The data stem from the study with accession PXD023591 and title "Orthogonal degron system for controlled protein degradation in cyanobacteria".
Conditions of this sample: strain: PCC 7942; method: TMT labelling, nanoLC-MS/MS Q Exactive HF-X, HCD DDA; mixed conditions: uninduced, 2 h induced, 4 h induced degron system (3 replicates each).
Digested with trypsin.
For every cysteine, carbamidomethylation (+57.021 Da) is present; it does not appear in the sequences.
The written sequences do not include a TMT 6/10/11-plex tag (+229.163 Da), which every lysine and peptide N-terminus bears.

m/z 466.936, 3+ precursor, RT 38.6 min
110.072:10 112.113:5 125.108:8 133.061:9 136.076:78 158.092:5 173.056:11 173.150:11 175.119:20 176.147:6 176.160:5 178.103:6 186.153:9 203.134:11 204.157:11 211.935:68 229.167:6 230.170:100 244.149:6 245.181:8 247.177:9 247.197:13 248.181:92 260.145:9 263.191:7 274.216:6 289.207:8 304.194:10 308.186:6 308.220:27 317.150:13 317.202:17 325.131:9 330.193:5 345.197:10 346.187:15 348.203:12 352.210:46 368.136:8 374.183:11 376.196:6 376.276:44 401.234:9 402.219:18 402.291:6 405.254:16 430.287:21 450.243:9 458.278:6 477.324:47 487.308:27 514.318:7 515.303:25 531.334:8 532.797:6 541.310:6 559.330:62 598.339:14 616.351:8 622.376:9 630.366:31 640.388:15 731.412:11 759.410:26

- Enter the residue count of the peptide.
  8 residues long.

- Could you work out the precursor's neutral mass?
  Result 1397.786 Da; calc: (m/z − 1.00728) × 3.

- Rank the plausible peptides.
  SIEAEYTK
Conf.: 99%

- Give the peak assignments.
  136.076 immonium Y
230.170 whole tag
289.207 a1
317.202 b1
376.276 y1
402.291 a2
430.287 b2
477.324 y2
531.334 a3
532.797 y7-H2O++
559.330 b3
622.376 y3-H2O
630.366 b4
640.388 y3
731.412 a5
759.410 b5

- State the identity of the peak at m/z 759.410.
  That's b5 at m/z 759.410, in other words the first 5 residues (SIEAE), charge 1+.

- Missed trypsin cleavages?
  No.

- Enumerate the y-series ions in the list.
  y1, y2 and y3.

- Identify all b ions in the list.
  b1, b2, b3, b4 and b5.